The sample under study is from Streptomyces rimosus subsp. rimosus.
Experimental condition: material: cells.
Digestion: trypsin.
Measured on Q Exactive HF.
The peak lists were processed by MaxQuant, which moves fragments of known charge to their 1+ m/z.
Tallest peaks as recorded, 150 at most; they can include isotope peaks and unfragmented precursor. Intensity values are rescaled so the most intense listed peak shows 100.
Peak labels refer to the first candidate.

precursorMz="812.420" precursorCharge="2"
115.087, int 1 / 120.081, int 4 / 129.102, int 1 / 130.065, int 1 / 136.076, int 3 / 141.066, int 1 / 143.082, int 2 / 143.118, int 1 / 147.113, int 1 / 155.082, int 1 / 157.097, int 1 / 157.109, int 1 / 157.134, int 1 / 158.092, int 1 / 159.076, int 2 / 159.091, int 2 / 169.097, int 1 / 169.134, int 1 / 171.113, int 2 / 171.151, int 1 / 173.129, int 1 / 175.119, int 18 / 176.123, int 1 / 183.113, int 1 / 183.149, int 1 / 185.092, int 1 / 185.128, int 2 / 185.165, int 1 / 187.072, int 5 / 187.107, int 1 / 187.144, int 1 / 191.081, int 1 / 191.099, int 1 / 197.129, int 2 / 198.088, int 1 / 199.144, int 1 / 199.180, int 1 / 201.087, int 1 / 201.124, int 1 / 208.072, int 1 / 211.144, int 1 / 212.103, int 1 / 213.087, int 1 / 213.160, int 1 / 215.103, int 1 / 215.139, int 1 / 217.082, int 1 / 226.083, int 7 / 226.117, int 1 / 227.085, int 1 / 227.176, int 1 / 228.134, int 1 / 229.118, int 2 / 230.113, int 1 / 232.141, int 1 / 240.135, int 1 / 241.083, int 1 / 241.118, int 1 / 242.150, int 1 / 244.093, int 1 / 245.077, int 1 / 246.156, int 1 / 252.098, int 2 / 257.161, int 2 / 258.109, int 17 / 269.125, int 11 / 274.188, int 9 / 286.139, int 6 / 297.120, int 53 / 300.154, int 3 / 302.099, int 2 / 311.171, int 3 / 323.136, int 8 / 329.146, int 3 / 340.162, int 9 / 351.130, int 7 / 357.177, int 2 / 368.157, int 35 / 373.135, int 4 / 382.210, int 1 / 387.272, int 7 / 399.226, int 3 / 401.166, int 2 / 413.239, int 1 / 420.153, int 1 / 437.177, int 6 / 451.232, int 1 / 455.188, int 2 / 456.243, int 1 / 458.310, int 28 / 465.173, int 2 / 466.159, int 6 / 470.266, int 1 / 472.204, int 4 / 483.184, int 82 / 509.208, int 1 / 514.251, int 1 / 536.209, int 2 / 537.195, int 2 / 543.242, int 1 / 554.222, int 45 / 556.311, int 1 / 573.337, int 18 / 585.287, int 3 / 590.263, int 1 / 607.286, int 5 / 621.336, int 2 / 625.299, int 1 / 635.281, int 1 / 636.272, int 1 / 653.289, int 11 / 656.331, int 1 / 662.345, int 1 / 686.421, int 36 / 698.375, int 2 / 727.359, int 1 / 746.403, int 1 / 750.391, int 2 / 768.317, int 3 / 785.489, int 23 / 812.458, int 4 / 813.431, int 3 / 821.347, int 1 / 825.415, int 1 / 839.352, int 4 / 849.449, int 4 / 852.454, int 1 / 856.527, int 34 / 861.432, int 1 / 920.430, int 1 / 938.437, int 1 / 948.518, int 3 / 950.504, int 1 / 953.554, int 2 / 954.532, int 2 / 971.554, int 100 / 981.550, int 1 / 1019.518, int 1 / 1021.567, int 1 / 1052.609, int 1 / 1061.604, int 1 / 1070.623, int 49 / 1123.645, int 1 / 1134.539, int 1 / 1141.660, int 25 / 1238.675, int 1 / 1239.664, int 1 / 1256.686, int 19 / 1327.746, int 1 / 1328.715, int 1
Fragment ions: y_1 175.119 | y_2 274.188 | y_3 387.272 | y_4 458.310 | y_5 573.337 | y_6 686.421 | y_7 785.489 | y_8 856.527 | y_9 971.554 | y_10 1070.623 | y_11 1141.660 | y_12 1256.686 | b_2 226.083 | b_3 297.120 | b_4 368.157 | b_5 483.184 | b_6 554.222 | b_7 653.289 | b_8 768.317 | b_9 839.352 | y_1-18 157.109 | y_1-17 158.092 | y_2-17 257.161 | y_5-17 556.311 | y_9-17 954.532 | y_10-18 1052.609 | y_11-18 1123.645 | y_12-18 1238.675 | b_2-18 208.072 | b_4-17 351.130 | b_5-18 465.173 | b_5-17 466.159 | b_6-18 536.209 | b_6-17 537.195 | b_7-18 635.281 | b_9-18 821.347 | a_2 198.088 | a_3 269.125 | a_4 340.162 | a_5 455.188 | a_7 625.299 | internal AA-28 115.087 | internal AA 143.082 | internal AV-28 143.118 | internal AI-28 157.134 | internal AD-28 159.076 | internal AV 171.113 | internal AI 185.128 | internal VL-28 185.165 | internal AD 187.072 | internal VD-28 187.107 | internal LD-28 201.124 | internal VL 213.160 | internal VD 215.103 | internal LD 229.118 | internal AAD 258.109 | internal DAV 286.139 | internal LDA 300.154 | internal AADA 329.146 | internal ADAV 357.177 | internal DAVL 399.226 | internal DAVD 401.166 | internal LDAI 413.239 | y_1 isotope 176.123 | b_2 isotope 227.085
Proposed peptide: [Gln->pyro-Glu]-QNAADAVDAVLDAIVR, almost certain
Modifications: cyclisation to pyroglutamate on the N-terminus
Molecular formula: C69H114N20O25
Explained intensity: 86%
Protein: DNA-binding protein (SRIMR7_11350, A0ABY3YXR5)
Observed mass: 1622.825 Da
Order not shown by the fragments: Q1-N2